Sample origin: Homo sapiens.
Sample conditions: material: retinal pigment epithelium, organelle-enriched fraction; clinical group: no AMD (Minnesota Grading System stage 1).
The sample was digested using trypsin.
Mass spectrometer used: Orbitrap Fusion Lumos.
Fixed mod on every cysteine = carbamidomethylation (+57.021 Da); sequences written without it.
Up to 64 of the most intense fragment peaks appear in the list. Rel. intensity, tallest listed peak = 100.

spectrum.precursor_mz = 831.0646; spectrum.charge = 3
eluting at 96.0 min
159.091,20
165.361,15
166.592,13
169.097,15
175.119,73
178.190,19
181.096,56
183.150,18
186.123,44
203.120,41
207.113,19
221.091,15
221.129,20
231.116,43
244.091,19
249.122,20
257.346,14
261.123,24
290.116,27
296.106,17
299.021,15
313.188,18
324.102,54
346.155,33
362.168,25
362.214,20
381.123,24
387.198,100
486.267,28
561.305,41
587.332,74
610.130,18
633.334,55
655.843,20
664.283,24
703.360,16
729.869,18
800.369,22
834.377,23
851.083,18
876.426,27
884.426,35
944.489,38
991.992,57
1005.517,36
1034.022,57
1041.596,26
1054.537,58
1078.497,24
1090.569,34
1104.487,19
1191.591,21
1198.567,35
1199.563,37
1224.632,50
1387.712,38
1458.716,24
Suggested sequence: YCGKPYTYAYGLGLNHFVPDR
Estimated confidence: 0.99
PTMs: only the fixed ones
Elemental formula: C116H163N29O31S
Monoisotopic mass: 2490.1791 Da
Error: -2.8 ppm
Backbone bonds with an ion: 10 of 20
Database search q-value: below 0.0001
From protein: Retinoid isomerohydrolase (RPE65, Q16518)
Species: Homo sapiens
Neutral mass: 2490.172 Da
Residues whose order the peaks leave open: Y1-C2, P5-Y8, Y10-L12, G13-H16, P19-D20
Fragment ions:
159.091,20 = unknown
165.361,15 = unknown
166.592,13 = unknown
169.097,15 = unknown
175.119,73 = y1
178.190,19 = unknown
181.096,56 = unknown
183.150,18 = unknown
186.123,44 = unknown
203.120,41 = unknown
207.113,19 = unknown
221.091,15 = unknown
221.129,20 = unknown
231.116,43 = unknown
244.091,19 = unknown
249.122,20 = unknown
257.346,14 = unknown
261.123,24 = unknown
290.116,27 = unknown
296.106,17 = a2
299.021,15 = unknown
313.188,18 = unknown
324.102,54 = b2
346.155,33 = internal CGK
362.168,25 = internal PYT
362.214,20 = unknown
381.123,24 = b3
387.198,100 = y3
486.267,28 = y4
561.305,41 = unknown
587.332,74 = unknown
610.130,18 = unknown
633.334,55 = y5
655.843,20 = unknown
664.283,24 = unknown
703.360,16 = unknown
729.869,18 = y13++
800.369,22 = unknown
834.377,23 = unknown
851.083,18 = unknown
876.426,27 = unknown
884.426,35 = unknown
944.489,38 = unknown
991.992,57 = y17++
1005.517,36 = unknown
1034.022,57 = unknown
1041.596,26 = unknown
1054.537,58 = y9
1078.497,24 = unknown
1090.569,34 = unknown
1104.487,19 = b9
1191.591,21 = unknown
1198.567,35 = unknown
1199.563,37 = unknown
1224.632,50 = unknown
1387.712,38 = y12
1458.716,24 = unknown